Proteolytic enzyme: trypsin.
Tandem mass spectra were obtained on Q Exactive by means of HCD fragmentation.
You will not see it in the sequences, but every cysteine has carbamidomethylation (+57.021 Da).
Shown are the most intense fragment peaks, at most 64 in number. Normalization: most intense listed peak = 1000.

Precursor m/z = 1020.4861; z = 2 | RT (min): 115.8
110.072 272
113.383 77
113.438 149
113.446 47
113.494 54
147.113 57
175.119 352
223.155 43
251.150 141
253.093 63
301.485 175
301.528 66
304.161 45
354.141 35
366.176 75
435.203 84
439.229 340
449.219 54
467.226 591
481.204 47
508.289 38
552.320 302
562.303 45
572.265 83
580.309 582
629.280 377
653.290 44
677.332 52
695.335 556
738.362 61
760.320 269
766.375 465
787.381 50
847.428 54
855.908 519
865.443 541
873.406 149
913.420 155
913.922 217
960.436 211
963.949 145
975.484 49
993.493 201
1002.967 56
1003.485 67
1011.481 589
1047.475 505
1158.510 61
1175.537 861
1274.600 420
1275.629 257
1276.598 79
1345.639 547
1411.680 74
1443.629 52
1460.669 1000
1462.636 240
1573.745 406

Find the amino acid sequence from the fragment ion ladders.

Given a precursor m/z of 1020.4861 and a charge of 2+, the neutral mass equals 2038.958 Da.

With water plus a proton (19.018) as the starting point, the y ladder from the C-terminus reads:
y1 175.119: +156.101 = R
y2 304.161: +129.042 = E
y3 435.203: +131.042 = M
y4 572.265: +137.062 = H
y5 629.280: +57.015 = G
y6 760.320: +131.040 = M
y7 873.406: +113.086 = L/I
y8 960.436: +87.030 = S
y9 1047.475: +87.039 = S
y10 1175.537: +128.062 = Q
y11 1274.600: +99.063 = V
y12 1345.639: +71.039 = A
y13 1460.669: +115.030 = D
y14 1573.745: +113.076 = L/I
Remaining mass between the last y ion and MH+: 466.22 = an unassigned stretch

b-ion ladder, read starting at the N-terminus, from a single proton (1.007):
b(n) 467.226: +466.219 = an unassigned stretch
b(n) 580.309: +113.083 = L/I
b(n) 695.335: +115.026 = D
b(n) 766.375: +71.040 = A
b(n) 865.443: +99.068 = V
b(n) 993.493: +128.050 = Q
b(n) 1411.680: +418.187 = an unassigned stretch

Reading, N- to C-terminus: [466.219 Da]LDAVQSSLMGHMER (unresolved stretches are given as masses). Any L could be I.

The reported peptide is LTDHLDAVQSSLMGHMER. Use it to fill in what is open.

LTDH accounts for the 466.219 gap (calc. 466.218).
Peptide mass: 2038.956 Da (calculated).

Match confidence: 99%
Assigned peaks: y1+ = 175.119; y2+ = 304.161; y3+ = 435.203; y4+ = 572.265; y5+ = 629.280; y6+ = 760.320; y7+ = 873.406; y8+ = 960.436; y9+ = 1047.475; y10+ = 1175.537; y11+ = 1274.600; y12+ = 1345.639; y13+ = 1460.669; y14+ = 1573.745; y14++ = 787.381; y15++ = 855.908; y16++ = 913.420; y17++ = 963.949; b4+ = 467.226; b5+ = 580.309; b6+ = 695.335; b7+ = 766.375; b8+ = 865.443; b9+ = 993.493; b13+ = 1411.680; y10-NH3+ = 1158.510; y13-NH3+ = 1443.629; b4-H2O+ = 449.219; b5-H2O+ = 562.303; b6-H2O+ = 677.332; b8-H2O+ = 847.428; b9-H2O+ = 975.484; a4+ = 439.229; p-H2O++ = 1011.481; internal HL-CO = 223.155; internal HL = 251.150; internal DH = 253.093; internal TDH = 354.141; internal DHL = 366.176; internal DHLD = 481.204; imm H = 110.072; y16++ iso1 = 913.922